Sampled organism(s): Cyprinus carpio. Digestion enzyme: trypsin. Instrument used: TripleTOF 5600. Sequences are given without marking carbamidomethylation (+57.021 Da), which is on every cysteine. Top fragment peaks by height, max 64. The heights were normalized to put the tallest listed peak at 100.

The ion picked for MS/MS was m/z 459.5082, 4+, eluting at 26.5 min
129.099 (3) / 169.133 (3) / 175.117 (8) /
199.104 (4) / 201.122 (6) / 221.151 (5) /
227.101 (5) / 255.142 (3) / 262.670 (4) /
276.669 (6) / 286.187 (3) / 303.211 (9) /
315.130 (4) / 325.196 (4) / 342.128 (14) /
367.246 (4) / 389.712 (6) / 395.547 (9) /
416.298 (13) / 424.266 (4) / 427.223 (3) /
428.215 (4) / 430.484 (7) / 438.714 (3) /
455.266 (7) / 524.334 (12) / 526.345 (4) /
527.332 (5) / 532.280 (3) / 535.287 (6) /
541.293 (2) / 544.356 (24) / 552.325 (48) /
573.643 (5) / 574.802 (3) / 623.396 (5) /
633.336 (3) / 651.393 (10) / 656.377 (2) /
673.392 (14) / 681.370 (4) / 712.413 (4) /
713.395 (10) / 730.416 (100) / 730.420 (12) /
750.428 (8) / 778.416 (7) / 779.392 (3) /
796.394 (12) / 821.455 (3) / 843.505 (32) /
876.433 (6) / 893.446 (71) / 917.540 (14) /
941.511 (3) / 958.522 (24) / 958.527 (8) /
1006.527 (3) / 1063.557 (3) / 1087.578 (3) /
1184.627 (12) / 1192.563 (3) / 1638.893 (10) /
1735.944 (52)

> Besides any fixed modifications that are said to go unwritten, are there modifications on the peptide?
Negative.

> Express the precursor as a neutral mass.
Applying (m/z − 1.00728) × 4 yields 1834.004 Da.

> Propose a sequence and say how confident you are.
VPLRGQPEDIGEQIKR (prob. 0.99)

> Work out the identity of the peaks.
175.117 -> y1 +R, 303.211 -> y2 +K, 416.298 -> y3 +I, 544.356 -> y4 +Q, 730.420 -> y6 +GE, 843.505 -> y7 +I, 958.527 -> y8 +D, 1087.578 -> y9 +E, 1184.627 -> y10 +P, 395.547 -> y10^3+, 1638.893 -> y14, 1735.944 -> y15 +P, 651.393 -> b6, 286.187 -> y2-17, 526.345 -> y4-18, 527.332 -> y4-17, 656.377 -> y5-17, 712.413 -> y6-18, 713.395 -> y6-17, 941.511 -> y8-17, 535.287 -> y9-18^2+, 169.133 -> a2, 623.396 -> a6, 315.130 -> internal GEQ, 342.128 -> internal PED, 367.246 -> internal PLR, 424.266 -> internal PLRG, 428.215 -> internal IGEQ, 552.325 -> internal PLRGQ